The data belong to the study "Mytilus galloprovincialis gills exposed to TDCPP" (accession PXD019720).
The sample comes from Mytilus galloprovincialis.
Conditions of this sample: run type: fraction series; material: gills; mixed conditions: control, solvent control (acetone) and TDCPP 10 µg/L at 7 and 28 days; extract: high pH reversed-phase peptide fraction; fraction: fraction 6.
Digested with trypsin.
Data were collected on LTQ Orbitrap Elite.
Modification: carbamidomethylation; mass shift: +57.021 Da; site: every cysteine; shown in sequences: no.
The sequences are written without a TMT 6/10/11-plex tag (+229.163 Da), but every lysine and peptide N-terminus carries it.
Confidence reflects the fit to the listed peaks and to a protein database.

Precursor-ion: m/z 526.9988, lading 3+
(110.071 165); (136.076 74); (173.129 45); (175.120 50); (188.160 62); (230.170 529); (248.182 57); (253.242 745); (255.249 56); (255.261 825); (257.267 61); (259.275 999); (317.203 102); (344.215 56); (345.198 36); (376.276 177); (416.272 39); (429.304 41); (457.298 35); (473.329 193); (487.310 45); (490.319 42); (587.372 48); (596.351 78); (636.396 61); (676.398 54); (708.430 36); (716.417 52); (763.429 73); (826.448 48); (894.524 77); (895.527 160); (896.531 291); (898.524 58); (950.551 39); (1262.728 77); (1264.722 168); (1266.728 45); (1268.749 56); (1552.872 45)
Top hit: KYIENPK
How sure: 90%
Modifications: only the fixed ones; Formula: C65[13C]12H126N13[15N]3O18; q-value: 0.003; Taxon: Mytilus galloprovincialis; Measured neutral mass: 1577.975 Da
Peak labels: 136.076 -> immonium Y | 230.170 -> whole tag | 376.276 -> y1 | 473.329 -> y2 | 587.372 -> y3 | 716.417 -> y4